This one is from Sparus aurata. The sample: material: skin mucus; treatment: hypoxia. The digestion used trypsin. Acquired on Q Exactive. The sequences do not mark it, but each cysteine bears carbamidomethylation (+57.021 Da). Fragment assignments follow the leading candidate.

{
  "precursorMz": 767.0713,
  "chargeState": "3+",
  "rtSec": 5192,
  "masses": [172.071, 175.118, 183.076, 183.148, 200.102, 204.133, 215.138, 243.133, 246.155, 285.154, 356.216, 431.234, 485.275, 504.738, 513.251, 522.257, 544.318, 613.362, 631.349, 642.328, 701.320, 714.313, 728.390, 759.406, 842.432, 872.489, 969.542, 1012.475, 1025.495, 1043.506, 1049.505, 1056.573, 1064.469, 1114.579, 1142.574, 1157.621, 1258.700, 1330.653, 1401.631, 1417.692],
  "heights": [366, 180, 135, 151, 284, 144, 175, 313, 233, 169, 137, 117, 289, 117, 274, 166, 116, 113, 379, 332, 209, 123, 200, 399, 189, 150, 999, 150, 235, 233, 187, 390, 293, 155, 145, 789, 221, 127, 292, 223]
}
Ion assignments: y1 (175.118); y3 (431.234); y4 (544.318); y5 (631.349); y6 (759.406); y7 (872.489); y8 (969.542); y8++ (485.275); y9 (1056.573); y10 (1157.621); b5 (613.362); b6 (728.390); b7 (842.432); b9 (1043.506); b9++ (522.257); b10 (1142.574); b12 (1330.653); b9-H2O (1025.495); b9-H2O++ (513.251); a10 (1114.579); internal TI (215.138)
First choice: LRETIDNNSVTSPLQSLQQR 99%
Calculated mass: 2298.1928 Da
Error: -0.3 ppm
Matched intensity: 59%
Cleavages seen: 13 of 19
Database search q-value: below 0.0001
Species: Sparus aurata
Precursor neutral mass: 2298.192 Da
Order taken from the database: L1-I5, N8-S9